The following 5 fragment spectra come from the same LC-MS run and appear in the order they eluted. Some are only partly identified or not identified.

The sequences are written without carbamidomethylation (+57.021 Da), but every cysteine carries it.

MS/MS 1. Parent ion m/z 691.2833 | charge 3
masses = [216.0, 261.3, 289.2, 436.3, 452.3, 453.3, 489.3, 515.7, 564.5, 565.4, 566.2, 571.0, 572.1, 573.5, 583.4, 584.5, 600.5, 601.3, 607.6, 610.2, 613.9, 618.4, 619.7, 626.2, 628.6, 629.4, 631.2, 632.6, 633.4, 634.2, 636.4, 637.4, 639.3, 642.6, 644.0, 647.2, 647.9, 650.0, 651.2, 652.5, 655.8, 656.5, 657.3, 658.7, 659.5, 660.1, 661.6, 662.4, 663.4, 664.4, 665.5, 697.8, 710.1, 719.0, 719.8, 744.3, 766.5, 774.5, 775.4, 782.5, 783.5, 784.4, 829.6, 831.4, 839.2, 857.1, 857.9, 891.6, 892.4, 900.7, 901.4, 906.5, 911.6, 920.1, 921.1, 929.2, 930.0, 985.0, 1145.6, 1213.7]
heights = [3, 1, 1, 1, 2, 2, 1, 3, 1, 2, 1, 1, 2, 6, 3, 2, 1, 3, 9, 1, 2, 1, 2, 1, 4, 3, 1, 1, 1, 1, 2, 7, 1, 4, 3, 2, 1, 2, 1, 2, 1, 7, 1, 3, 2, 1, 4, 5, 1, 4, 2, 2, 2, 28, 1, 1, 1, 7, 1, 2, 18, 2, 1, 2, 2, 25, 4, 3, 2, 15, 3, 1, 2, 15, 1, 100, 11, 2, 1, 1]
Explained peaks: 216.0 [b2]; 515.7 [y9^2+]; 573.5 [y10^2+]; 636.4 [b6]; 637.4 [y11^2+]; 662.4 [y17^3+]; 719.0 [y12^2+]; 783.5 [y13^2+]; 857.1 [y14^2+]; 900.7 [y15^2+]; 920.1 [y16-18^2+]; 929.2 [y16^2+]
Top candidate: SQGSFEYQDT[-18.0106]QDHDYGGR - 0.55 / SQGSFEYQD[-18.0106]TQDHDYGGR - 0.15 / SQGSFEYQDTQDHD[-18.0106]YGGR - 0.10 / SQGSFEYQDTQD[-18.0106]HDYGGR - 0.10
Same sequence; the site is what is uncertain.

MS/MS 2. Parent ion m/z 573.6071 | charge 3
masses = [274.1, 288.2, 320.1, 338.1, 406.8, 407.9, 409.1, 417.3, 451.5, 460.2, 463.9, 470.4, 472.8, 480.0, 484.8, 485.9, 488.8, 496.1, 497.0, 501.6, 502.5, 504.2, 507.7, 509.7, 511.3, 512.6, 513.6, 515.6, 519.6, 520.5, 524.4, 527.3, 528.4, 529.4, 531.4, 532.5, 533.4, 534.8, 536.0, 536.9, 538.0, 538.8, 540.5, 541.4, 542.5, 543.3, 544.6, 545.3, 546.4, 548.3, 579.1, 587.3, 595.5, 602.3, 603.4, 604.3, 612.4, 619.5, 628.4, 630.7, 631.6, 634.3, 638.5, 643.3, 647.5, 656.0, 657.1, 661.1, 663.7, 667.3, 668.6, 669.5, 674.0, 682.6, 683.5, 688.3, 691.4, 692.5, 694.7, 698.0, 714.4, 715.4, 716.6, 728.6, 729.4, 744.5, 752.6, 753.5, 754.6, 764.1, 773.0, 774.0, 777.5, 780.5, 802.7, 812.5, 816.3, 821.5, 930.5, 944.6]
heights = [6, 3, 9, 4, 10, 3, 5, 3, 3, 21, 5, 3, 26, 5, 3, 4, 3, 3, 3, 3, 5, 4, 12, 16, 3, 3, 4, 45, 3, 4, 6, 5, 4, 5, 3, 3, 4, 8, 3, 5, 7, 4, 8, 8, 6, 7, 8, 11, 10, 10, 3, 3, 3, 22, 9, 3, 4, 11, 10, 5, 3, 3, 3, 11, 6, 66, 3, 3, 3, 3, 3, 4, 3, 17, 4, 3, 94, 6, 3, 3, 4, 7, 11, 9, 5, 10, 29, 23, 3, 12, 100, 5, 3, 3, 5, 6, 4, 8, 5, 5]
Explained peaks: 288.2 [y2]; 320.1 [b3-18]; 338.1 [b3]; 409.1 [b4]; 417.3 [y3]; 515.6 [y13^3+]; 545.3 [y4]; 548.3 [y9^2+]; 602.3 [y5]; 603.4 [y5 13C]; 656.0 [y11^2+]; 682.6 [y12-18^2+]; 691.4 [y12^2+]; 715.4 [y6]; 716.6 [b13^2+]; 764.1 [b14-18^2+ or y13-18^2+]; 773.0 [y13^2+ or b14^2+]
Top candidate: SSYASQHS[+27.9949]QLGQELR - 0.60 / SSYAS[+27.9949]QHSQLGQELR - 0.25
Same sequence; the site is what is uncertain.

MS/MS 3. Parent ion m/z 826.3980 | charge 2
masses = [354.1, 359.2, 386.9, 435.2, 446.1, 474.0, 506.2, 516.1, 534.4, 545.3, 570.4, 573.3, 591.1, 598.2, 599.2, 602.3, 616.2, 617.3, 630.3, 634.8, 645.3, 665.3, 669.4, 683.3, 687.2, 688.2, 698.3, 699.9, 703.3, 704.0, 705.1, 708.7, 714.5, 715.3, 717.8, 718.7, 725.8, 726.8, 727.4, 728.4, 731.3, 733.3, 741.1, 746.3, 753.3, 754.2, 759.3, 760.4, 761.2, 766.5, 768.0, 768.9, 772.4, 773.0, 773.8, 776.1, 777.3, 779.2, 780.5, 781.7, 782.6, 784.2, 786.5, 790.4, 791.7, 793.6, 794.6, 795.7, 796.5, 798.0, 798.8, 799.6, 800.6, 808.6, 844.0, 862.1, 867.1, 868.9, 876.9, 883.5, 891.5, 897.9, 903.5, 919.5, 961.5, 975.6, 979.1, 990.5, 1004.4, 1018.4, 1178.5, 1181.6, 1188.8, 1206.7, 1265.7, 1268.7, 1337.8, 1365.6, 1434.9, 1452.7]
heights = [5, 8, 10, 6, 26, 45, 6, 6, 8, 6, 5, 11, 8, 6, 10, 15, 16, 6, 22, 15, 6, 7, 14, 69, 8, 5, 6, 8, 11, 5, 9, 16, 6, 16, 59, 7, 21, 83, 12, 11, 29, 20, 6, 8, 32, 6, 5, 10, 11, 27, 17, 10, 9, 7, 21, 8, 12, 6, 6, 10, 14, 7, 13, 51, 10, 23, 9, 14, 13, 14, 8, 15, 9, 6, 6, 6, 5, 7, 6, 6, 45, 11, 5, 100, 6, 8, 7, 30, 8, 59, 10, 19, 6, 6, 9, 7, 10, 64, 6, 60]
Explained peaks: 359.2 [y3]; 446.1 [y4]; 545.3 [y5]; 602.3 [y6]; 616.2 [b6-18]; 634.8 [y12^2+]; 683.3 [y13^2+]; 703.3 [y7]; 715.3 [b7-18]; 726.8 [y14^2+]; 733.3 [b7]; 772.4 [y8-18]; 790.4 [y8]; 919.5 [y9]; 1018.4 [y10]; 1181.6 [y11]; 1206.7 [b12]; 1268.7 [y12]; 1365.6 [y13]; 1452.7 [y14]
Top candidate: AQSPSYVT[+27.9949]STGVSPSR - 0.60 / AQSPSYVTSTGVSPS[+27.9949]R - 0.20 / AQSPSYVTSTGVS[+27.9949]PSR - 0.05
Same sequence; the site is what is uncertain.

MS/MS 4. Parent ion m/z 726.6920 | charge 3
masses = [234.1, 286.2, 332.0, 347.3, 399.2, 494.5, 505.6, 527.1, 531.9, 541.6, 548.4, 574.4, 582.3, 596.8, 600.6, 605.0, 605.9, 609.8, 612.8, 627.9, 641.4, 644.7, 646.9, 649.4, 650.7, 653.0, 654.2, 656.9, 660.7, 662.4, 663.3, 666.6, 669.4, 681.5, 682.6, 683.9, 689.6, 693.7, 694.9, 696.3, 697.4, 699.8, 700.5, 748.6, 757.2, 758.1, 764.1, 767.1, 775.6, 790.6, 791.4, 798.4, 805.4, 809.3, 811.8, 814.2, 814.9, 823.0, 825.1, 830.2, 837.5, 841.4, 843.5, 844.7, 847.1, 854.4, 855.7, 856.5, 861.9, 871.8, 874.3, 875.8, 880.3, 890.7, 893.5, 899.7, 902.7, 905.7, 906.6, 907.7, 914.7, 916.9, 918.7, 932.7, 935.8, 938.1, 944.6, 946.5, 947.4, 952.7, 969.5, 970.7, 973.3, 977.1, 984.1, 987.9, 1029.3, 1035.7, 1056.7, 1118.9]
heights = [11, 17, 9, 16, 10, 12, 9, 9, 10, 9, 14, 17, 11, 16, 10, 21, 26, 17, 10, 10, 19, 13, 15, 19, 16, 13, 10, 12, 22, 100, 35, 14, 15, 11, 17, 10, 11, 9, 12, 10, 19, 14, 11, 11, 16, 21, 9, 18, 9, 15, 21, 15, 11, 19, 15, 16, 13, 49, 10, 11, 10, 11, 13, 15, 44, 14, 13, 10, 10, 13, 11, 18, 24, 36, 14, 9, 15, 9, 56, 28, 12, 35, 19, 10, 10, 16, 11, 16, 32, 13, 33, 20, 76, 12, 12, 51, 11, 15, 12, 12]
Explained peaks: 234.1 [y2]; 286.2 [b3]; 347.3 [y3]; 399.2 [b4]; 662.4 [y6]; 663.3 [y6 13C]; 669.4 [y12^2+]; 791.4 [y7]; 841.4 [b8]; 847.1 [y15^2+]; 890.7 [y16^2+]; 906.6 [y8]; 907.7 [y8 13C]; 916.9 [b17^2+]; 947.4 [y17^2+]; 969.5 [b9]; 973.3 [b18^2+]
Top candidate: N[+0.9840]GLLSNQLQSSEDEPAFISK - 0.95

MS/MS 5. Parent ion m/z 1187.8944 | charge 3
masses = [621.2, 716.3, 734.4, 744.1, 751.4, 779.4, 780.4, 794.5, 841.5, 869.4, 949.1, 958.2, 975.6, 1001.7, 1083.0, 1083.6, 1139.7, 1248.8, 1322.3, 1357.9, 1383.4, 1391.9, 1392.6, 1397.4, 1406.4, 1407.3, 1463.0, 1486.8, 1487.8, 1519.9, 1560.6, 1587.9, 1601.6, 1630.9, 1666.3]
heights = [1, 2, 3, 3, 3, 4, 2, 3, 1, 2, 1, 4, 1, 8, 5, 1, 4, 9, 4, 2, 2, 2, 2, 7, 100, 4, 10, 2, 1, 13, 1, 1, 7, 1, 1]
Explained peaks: 734.4 [b7-17]; 744.1 [y15^2+]; 751.4 [b7]; 794.5 [y16^2+]; 958.2 [y19^2+]; 1001.7 [y20^2+]; 1083.0 [y21^2+]; 1139.7 [y22^2+]; 1248.8 [y24^2+]; 1322.3 [y25^2+]; 1357.9 [y26^2+]; 1406.4 [y27^2+]; 1463.0 [y28^2+]; 1486.8 [y15]; 1487.8 [y15 13C]; 1519.9 [y29^2+]; 1560.6 [b14]; 1601.6 [y30^2+]
Top candidate: SGSEYNLPAFMSLYSPTETPSGSSTTPS[+27.9949]SGRPLK - 0.05 / SGSEYNLPAFMSLYSPTETPSGSSTTPSS[+27.9949]GRPLK - 0.05 / SGSEYNLPAFMSLYSPTETPSGS[+27.9949]STTPSSGRPLK - 0.05 / SGSEYNLPAFMSLYSPTETPSGSS[+27.9949]TTPSSGRPLK - 0.05
Same sequence; the site is what is uncertain.

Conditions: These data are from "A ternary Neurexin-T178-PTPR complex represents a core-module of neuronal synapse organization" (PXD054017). Organisms in this study: Mus musculus and Rattus norvegicus. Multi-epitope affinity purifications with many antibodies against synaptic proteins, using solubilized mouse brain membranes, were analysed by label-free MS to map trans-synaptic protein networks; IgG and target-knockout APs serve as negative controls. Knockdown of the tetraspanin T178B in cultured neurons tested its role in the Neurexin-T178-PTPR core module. Experimental condition: material: brain membrane fraction; treatment: affinity purification with anti-NRX1A; method: Orbitrap Elite, CID top10. enzyme=trypsin. Method used for fragmentation: CID. The fragment scans are low resolution (about ±0.5 m/z).